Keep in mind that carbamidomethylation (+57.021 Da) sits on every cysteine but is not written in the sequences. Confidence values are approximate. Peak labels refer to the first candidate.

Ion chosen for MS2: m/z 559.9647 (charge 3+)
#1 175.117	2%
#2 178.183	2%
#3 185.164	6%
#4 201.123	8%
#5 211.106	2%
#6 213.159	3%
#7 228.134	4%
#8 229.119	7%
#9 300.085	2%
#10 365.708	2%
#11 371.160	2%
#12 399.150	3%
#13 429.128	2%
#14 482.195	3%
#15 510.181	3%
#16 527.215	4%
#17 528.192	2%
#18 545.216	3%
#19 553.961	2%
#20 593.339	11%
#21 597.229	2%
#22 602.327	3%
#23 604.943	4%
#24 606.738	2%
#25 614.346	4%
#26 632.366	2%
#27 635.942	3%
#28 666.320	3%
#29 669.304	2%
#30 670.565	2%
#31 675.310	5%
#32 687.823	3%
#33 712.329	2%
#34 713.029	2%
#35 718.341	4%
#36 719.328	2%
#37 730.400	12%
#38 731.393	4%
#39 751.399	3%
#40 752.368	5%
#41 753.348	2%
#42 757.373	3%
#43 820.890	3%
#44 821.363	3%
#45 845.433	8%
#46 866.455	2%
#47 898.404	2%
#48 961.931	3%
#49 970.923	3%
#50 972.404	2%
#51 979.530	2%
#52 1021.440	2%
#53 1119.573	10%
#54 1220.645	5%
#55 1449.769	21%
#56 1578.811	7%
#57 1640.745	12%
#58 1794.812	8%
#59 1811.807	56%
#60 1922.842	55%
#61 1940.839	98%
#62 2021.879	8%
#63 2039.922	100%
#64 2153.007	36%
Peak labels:
| m/z | ion |
|---|---|
| 201.123 | a2 |
| 211.106 | b2-18 |
| 229.119 | b2 |
| 553.961 | precursor-18^3 |
| 602.327 | y10-17^2 |
| 614.346 | y5 |
| 751.399 | y6 |
| 757.373 | b13-18^2 |
| 979.530 | y8 |
| 1220.645 | y10 |
| 1449.769 | y12 |
| 1578.811 | y13 |
Suggested sequence: VETQQLIDHPQIEK
Est. probability: 90%
Modifications: none
Molecular formula: C73H120N20O25
Monoisotopic mass: 1676.8733 Da
Cleavages seen: 6 of 13
Protein: Protein slender lobes (sle, Q8INM3)
Species: Drosophila melanogaster
Precursor neutral mass: 1676.872 Da
Order not shown by the fragments: T3-Q4, Q5-L6, I7-D8, P10-K14
Probable co-eluting peptide: VQDNSVLVEGNHEEREDDHGFITR, 5+, precursor 559.87. Ions: b2 228.134, y5 593.339, y6 730.400, y13 1640.745, y15 1811.807, y16 1940.839, y17 2039.922, y18 2153.007

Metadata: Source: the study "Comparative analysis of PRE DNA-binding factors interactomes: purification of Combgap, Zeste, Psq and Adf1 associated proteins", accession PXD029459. The sample under study is from Drosophila melanogaster. Recorded for this sample: strain: S2 cells; material: nuclear extract; extract: immunoprecipitation eluate. Proteolysis was carried out with trypsin. The mass spectrometer used for acquisition was Orbitrap Fusion Lumos.